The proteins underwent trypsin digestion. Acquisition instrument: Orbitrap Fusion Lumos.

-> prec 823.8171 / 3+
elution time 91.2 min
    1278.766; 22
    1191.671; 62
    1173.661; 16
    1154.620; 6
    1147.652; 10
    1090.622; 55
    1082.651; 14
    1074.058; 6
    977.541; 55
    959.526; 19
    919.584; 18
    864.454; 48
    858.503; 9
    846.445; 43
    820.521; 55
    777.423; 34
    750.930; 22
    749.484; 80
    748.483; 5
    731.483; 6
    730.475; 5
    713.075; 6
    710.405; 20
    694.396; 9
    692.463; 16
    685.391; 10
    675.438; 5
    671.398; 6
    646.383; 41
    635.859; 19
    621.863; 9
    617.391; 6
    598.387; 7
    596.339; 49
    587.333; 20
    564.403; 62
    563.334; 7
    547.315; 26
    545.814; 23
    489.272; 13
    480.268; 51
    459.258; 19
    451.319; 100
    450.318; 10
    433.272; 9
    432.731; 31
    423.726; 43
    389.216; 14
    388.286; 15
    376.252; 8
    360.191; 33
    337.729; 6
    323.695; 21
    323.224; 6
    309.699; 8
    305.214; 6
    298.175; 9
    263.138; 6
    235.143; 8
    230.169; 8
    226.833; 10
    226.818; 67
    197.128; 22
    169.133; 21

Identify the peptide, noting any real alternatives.
(+304.21)-QNVMSLLTPVYVAGQLK(+304.21)
Match confidence: 0.99

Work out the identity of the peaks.
451.319 is y1, 564.403 is y2, 692.463 is y3, 749.484 is y4, 820.521 is y5, 919.584 is y6, 1082.651 is y7, 1278.766 is y9, 433.272 is b1, 547.315 is b2, 646.383 is b3, 777.423 is b4, 864.454 is b5, 977.541 is b6, 1090.622 is b7, 1191.671 is b8, 675.438 is y3-NH3, 846.445 is b5-H2O, 959.526 is b6-H2O, 1173.661 is b8-H2O, 169.133 is internal PV-CO, 197.128 is internal PV, 235.143 is internal VY-CO, 263.138 is internal VY, 298.175 is internal TPV, 360.191 is internal PVY, 459.258 is internal PVYV, 305.214 is whole tag

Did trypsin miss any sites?
No.

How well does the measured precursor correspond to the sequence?
Calculated m/z 823.8180 implies an error of -1.1 ppm.

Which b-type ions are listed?
b1, b2, b3, b4, b5, b6, b7 and b8.